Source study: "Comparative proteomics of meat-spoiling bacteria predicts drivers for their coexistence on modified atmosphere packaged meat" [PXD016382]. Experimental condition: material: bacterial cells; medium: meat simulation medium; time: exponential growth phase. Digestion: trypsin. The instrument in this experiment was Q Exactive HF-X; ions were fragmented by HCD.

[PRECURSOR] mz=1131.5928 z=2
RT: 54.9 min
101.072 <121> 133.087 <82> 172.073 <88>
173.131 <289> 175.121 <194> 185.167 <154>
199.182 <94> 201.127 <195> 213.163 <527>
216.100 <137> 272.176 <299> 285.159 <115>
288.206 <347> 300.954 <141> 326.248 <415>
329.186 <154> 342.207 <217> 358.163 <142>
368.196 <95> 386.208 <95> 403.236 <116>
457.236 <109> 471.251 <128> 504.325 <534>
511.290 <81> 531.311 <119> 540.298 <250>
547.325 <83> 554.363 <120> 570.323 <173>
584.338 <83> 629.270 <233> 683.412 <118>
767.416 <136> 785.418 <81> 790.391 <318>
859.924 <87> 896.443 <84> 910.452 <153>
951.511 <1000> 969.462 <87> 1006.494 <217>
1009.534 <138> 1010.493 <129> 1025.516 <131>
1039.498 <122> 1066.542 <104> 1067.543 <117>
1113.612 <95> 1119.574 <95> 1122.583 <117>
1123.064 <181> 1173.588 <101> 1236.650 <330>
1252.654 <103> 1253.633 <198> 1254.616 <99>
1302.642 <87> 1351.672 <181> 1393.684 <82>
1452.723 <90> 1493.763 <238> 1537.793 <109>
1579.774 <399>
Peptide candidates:
#1 LVILDEPMN[+0.9840]GLDPQSVHDLR	very high, 99%
Modifications: deamidation on N9
Elemental formula: C98H160N26O33S
Monoisotopic mass: 2261.1362 Da
Precursor mass error: +15.4 ppm
Cleavages seen: 12 of 19
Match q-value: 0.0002
Residues whose order the peaks leave open: L1-V2, L4-D5, P7-M8, G10-L11, P13-V16
Ions assigned: 175.121 is y1 +R | 288.206 is y2 +L | 403.236 is y3 +D | 540.298 is y4 +H | 951.511 is y8 | 1066.542 is y9 +D | 1236.650 is y11 +GL | 1351.672 is y12 +N[+0.9840] | 1579.774 is y14 +PM | 790.391 is y14^2 | 1025.516 is y18^2 | 213.163 is b2 +LV | 326.248 is b3 +I | 554.363 is b5 +LD | 683.412 is b6 +E | 386.208 is y3-NH3 | 185.167 is a2 | 1122.583 is precursor-H2O^2 | 216.100 is internal-QS | 342.207 is internal-ILD | 358.163 is internal-LDE | 471.251 is internal-ILDE | 629.270 is internal-PMN[+0.9840]GLD | 101.072 is imm. Q | 1067.543 is y9 13C